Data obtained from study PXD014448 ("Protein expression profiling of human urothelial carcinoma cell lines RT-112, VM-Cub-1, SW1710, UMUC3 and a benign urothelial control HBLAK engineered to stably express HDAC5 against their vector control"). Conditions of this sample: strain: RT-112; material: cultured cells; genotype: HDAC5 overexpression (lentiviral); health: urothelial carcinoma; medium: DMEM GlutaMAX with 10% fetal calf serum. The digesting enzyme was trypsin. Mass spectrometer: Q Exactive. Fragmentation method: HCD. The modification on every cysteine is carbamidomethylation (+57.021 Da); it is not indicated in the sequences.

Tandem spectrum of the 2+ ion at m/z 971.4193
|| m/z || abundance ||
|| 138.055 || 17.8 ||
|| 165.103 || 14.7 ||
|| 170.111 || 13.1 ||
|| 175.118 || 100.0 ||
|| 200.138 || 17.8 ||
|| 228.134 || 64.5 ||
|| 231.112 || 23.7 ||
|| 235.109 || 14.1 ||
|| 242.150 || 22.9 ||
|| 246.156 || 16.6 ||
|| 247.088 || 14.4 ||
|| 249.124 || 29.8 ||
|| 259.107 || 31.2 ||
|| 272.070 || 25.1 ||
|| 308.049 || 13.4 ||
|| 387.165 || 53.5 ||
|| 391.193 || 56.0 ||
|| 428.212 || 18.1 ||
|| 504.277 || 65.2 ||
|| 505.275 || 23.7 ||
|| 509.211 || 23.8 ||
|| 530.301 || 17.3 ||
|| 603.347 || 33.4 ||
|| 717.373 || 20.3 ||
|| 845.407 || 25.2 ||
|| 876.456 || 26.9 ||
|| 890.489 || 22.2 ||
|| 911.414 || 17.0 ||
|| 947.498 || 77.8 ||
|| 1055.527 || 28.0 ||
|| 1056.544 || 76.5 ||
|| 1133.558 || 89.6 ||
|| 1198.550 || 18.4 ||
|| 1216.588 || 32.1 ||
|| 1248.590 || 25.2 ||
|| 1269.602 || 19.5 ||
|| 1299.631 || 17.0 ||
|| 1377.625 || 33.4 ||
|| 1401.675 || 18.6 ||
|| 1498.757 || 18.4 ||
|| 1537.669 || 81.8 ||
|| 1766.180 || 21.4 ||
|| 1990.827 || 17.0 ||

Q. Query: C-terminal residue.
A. R, arginine.

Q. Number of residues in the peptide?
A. 16 residues long.

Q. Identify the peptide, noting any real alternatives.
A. EFQCEDGEACIVLSER (99%)

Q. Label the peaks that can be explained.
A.
y1: 175.118
y3: 391.193
y4: 504.277
y5: 603.347
y7: 876.456
y8: 947.498
y10: 1133.558
y11: 1248.590
y12: 1377.625
y13: 1537.669
b2-H2O: 259.107
b3-H2O: 387.165
a2: 249.124

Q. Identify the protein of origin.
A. Sortilin-related receptor (SORL1, Q92673), residues 1518 to 1533.

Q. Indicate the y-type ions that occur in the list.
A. y1, y3, y4, y5, y7, y8, y10, y11, y12 and y13.

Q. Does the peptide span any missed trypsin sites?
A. No missed cleavages.

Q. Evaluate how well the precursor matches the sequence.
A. The theoretical value, m/z 971.4195, yields a relative error of -0.2 ppm.